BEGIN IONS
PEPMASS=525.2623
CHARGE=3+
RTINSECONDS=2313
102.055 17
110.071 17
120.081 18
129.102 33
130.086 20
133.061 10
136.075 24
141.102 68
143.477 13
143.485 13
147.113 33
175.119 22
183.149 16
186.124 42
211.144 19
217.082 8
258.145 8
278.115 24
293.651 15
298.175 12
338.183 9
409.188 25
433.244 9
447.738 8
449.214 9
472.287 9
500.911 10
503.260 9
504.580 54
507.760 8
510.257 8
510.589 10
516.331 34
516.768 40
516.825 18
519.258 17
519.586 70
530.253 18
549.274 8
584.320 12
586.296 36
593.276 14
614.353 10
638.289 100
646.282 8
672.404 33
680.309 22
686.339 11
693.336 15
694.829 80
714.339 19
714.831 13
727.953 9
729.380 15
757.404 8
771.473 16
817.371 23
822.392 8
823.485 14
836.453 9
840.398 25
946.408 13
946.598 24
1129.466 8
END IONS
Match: K[+57.0215]LSELEHMC[+57.0215]LEK (favoured) / [+57.0215]-KLSELEHMC[+57.0215]LEK (outside chance)
Organism: Caenorhabditis elegans
Fragment ions under the best match: y1 147.113 | y4 549.274 | y5 680.309 | y6 817.371 | y6^2+ 409.188 | y7 946.408 | y8^2+ 530.253 | y10^2+ 638.289 | y11^2+ 694.829 | b4^2+ 258.145 | b6 757.404 | b7^2+ 447.738 | b9^2+ 593.276 | b11^2+ 714.339 | y1-H2O 129.102 | y1-NH3 130.086 | b2-H2O^2+ 141.102 | prec-H2O^3+ 519.258 | prec-NH3^3+ 519.586 | internal SE 217.082 | imm(E) 102.055 | imm(H) 110.071

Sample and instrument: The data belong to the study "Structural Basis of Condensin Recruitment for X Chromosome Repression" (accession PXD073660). The biological source of the sample is Caenorhabditis elegans. The sample: treatment: BS3 cross-linking; dose: 0.5 mM BS3; extract: in-gel trypsin digest of cross-linked bands. Proteolytic enzyme: trypsin. The peptides were measured on Orbitrap Ascend.